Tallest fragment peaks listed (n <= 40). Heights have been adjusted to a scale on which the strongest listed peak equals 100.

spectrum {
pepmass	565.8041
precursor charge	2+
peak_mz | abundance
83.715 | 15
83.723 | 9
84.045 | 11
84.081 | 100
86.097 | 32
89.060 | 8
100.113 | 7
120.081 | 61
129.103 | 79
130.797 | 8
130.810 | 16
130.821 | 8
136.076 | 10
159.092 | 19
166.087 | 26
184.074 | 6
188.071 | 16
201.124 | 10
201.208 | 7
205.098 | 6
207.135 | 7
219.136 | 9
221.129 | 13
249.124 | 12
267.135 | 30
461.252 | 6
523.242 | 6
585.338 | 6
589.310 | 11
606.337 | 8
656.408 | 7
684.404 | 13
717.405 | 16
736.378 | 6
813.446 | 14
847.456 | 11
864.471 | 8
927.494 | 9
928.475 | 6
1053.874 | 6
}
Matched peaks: 166.09: y1 +F, 267.14: y2 +T, 461.25: b4, 589.31: b5 +Q, 717.41: b6 +K, 864.47: b7 +F, 249.12: y2-H2O, 847.46: b7-NH3, 84.05: imm(Q-NH3), 84.08: imm(K-NH3), 120.08: imm(F)
Putative IDs:
1) KGFQQKFTF, 0.99
Mods: none | Elemental formula: C55H79N13O13 | Monoisotopic mass: 1129.5920 Da | Precursor mass error: +1.4 ppm | Backbone bonds with an ion: 5 of 8 | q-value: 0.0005 | Protein's organism: Homo sapiens | Measured neutral mass: 1129.594 Da | Order taken from the database: K1-Q4

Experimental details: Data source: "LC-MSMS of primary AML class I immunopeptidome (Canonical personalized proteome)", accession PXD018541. Sample: Homo sapiens. Note that the peptides were measured with no protease digestion. Acquisition was done on Q Exactive HF.